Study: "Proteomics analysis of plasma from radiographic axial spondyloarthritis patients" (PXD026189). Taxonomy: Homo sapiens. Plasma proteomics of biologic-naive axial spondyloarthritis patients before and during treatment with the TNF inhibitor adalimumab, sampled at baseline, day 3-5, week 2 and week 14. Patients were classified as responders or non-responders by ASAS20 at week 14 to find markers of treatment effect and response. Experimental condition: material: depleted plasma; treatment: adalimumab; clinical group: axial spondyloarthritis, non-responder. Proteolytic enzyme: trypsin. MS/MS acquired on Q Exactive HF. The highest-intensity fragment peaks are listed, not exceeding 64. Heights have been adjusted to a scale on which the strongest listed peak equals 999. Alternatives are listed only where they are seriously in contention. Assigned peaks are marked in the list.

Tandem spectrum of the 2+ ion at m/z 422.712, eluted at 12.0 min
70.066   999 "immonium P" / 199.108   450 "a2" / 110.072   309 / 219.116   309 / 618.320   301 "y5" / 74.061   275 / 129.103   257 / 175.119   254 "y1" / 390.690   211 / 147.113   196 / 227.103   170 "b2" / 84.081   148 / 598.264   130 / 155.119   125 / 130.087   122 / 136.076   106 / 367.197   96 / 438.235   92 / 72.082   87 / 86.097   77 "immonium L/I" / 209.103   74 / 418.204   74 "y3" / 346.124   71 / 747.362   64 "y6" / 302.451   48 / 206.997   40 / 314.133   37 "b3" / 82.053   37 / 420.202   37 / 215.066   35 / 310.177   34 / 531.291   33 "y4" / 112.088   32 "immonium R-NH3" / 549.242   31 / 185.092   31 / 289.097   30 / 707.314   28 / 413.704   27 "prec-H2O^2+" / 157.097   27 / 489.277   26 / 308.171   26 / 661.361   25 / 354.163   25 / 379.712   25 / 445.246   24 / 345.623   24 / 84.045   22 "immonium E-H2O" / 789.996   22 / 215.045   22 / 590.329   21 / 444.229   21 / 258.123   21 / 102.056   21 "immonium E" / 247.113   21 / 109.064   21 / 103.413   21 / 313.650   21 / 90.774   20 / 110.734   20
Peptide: PESLQDR
Est. probability: 95%
Elemental formula: C34H57N11O14; Calculated mass: 843.4086 Da; Explained intensity: 43%; Neutral mass: 843.409 Da